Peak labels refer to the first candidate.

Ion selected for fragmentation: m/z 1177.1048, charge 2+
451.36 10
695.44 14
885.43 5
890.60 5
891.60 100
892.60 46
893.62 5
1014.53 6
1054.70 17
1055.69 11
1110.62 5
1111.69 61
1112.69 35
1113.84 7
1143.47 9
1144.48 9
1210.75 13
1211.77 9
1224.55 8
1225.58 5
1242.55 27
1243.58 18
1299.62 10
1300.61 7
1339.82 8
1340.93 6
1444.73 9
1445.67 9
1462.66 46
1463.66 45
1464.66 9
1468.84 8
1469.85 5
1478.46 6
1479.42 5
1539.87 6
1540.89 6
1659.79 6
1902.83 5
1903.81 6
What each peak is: 451.36 -> y1 +K[TMTpro]; 695.44 -> y3 +MI; 891.60 -> y5 +PV; 1054.70 -> y6 +Y; 1111.69 -> y7 +G; 1210.75 -> y8 +V; 1339.82 -> y9 +E; 1468.84 -> y10 +E; 1539.87 -> y11 +A; 885.43 -> b9; 1014.53 -> b10 +E; 1143.47 -> b11 +E; 1242.55 -> b12 +V; 1299.62 -> b13 +G; 1462.66 -> b14 +Y; 1902.83 -> b18; 1110.62 -> y18-H2O^2+; 1224.55 -> b12-H2O; 1444.73 -> b14-H2O; 892.60 -> y5 M+1; 1055.69 -> y6 M+1; 1112.69 -> y7 M+1; 1211.77 -> y8 M+1; 1243.58 -> b12 M+1; 1300.61 -> b13 M+1; 1340.93 -> y9 M+1; 1463.66 -> b14 M+1; 1469.85 -> y10 M+1; 1540.89 -> y11 M+1; 1903.81 -> b18 M+1
Matches:
  DVDDGLQAAEEVGYPVMIK[TMTpro] 99%
Modifications: a TMTpro tag on K19 | Molecular formula: C97[13C]7H166N22[15N]2O35S | Theoretical neutral mass: 2352.1844 Da | Precursor mass error: +4.5 ppm | Intensity explained: 89% | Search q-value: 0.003 | Source protein: Acetyl-CoA carboxylase 1 (ACACA, Q13085) | Residues: 293-311 | Stretches of unproven order: D1-A8, P15-V16, M17-I18

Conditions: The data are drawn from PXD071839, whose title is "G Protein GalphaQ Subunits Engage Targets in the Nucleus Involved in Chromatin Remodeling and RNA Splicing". Species sampled: Homo sapiens. Conditions of this sample: strain: HEK293A; material: cells; extract: streptavidin pulldown of biotinylated proteins; multiplexed conditions: Galphaq(Q209L)-TurboID, Galphaq(wild type)-TurboID, TurboID-CaaX control. Proteins were proteolysed with trypsin. Precursors were fragmented using CID; instrument: Orbitrap Fusion. Fragments were measured at unit resolution, so match them within 0.5 m/z.